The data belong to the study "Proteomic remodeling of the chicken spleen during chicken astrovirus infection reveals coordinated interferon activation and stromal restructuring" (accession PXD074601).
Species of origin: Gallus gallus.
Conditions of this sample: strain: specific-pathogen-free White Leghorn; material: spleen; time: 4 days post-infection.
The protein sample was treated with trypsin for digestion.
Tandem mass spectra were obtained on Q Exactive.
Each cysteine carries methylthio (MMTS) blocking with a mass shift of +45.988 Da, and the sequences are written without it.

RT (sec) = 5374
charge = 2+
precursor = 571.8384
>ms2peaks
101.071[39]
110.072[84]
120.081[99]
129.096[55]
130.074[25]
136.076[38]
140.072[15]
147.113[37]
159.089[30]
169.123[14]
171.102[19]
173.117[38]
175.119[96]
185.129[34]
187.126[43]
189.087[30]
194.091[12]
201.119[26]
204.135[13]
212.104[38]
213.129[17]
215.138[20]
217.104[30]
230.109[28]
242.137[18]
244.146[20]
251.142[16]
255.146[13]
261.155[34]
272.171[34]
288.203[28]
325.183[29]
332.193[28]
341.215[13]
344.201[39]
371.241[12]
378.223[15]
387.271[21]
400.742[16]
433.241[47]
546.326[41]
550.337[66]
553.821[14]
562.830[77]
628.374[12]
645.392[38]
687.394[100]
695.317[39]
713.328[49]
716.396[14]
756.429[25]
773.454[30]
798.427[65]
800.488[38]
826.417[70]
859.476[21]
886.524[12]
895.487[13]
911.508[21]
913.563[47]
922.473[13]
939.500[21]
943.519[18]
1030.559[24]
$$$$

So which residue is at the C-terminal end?
It is arginine (R).

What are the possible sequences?
QTLLHYLVR (99%)

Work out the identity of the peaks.
101.07: a1+, 110.07: H immonium, 136.08: Y immonium, 175.12: y1+, 212.10: b2-H2O+, 325.18: b3-H2O+, 344.20: y5++, 387.27: y3+, 400.74: y6++, 550.34: y4+, 562.83: precursor-H2O++, 687.39: y5+, 800.49: y6+, 913.56: y7+
Likely interfering peptide: NRPNSGSLIQVITAGGK (3+), giving 147.11: y1+, 204.14: y2+, 261.16: y3+, 332.19: y4+, 433.24: y5+, 546.33: y6+, 645.39: y7+, 773.45: y8+, 826.42: b8+, 939.50: b9+